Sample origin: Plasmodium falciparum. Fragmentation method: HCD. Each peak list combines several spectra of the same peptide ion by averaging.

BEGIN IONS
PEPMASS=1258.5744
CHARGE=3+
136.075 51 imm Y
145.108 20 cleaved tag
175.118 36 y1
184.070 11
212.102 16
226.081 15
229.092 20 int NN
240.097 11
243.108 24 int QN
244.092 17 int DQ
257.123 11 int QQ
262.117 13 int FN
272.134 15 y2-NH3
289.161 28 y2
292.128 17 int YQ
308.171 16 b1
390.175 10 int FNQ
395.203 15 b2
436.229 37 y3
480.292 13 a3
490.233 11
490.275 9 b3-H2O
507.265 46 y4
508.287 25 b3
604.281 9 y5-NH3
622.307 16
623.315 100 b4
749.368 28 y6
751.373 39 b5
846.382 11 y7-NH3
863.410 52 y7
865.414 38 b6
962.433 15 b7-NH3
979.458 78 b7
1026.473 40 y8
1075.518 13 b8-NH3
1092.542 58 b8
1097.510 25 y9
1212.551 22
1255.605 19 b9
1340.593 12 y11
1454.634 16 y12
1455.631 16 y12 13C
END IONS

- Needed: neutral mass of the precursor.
  (m/z − 1.00728) × 3 = 3772.701 Da.

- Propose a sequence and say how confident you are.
  [+144.1021]-YSLDQNNIYQQANSFNQFNENAYNQNAFNR
Posterior probability: 0.99

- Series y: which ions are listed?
  y1, y2, y3, y4, y6, y7, y8, y9, y11 and y12.

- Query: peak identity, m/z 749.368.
  m/z 749.368 is y6: the last 6 residues (QNAFNR), charge 1+.

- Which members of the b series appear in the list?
  b1, b2, b3, b4, b5, b6, b7, b8 and b9.